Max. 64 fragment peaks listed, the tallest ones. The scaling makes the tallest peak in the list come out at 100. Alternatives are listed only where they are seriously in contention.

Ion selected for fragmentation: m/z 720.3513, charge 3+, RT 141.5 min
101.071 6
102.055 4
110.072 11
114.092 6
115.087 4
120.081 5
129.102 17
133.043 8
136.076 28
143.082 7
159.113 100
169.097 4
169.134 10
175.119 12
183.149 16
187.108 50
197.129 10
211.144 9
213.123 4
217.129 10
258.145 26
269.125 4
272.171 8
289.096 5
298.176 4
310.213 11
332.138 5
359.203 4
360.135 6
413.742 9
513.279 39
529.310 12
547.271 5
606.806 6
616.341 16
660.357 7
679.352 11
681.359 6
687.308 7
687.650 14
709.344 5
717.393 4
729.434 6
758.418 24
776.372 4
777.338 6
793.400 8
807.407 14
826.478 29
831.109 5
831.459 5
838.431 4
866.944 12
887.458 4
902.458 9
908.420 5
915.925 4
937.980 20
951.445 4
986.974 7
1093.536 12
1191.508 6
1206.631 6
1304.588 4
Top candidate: SVAAGC[+57.0215]PVLLGKDNPS[+79.9663]PGPSR (0.99)
Modifications: carbamidomethylation on C6 and phosphorylation on S16; Formula: C88H148N27O32PS; Calculated monoisotopic mass: 2158.0242 Da; Error: +3.6 ppm; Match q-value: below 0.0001; Precursor neutral mass: 2158.032 Da; Stretches of unproven order: S1-V2, G5-C6, P7-V8, G11-N14, P15-S16, P17-G18, P19-S20
Marked peaks:
159.113	a2
187.108	b2
513.279	y5
258.145	b3
758.418	y15-H3PO4 2+
937.980	y19-H3PO4 2+
807.407	y15 2+
1093.536	y11-H3PO4
866.944	y17-H3PO4 2+
175.119	y1
679.352	y7-H3PO4
310.213	int(PVL)
197.129	int(PV)
169.134	int(PV-CO)
902.458	y18-H3PO4 2+
793.400	y8-H3PO4
133.043	imm(C(cam))
660.357	y13-H3PO4 2+
143.082	int(AA)
986.974	y19 2+
1191.508	y11
360.135	int(AAGC[+57.0215])
1206.631	y12-H3PO4
777.338	y7
908.420	y9-H3PO4
289.096	int(AGC[+57.0215])
709.344	y13 2+
547.271	y11-H3PO4 2+
115.087	int(AA-CO)
951.445	y18 2+
838.431	y16-H3PO4 2+
1304.588	y12
915.925	y17 2+
359.203	y3
169.097	b2-H2O

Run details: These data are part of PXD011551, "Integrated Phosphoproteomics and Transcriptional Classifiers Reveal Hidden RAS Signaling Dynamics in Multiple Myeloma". The sample under study is from Homo sapiens. Cells lysed in guanidine HCl, trypsin digested, desalted on C18, phosphopeptides enriched by Fe3+-IMAC; nanoLC 3.5 h gradient on C18, Q Exactive Plus, data-dependent HCD, label-free. Experimental condition: health: multiple myeloma; strain: MM.1S; extract: phosphopeptide enrichment (Fe3+-IMAC). The digesting enzyme was trypsin. The fragmentation method was HCD, and the measurements were made on Q Exactive Plus.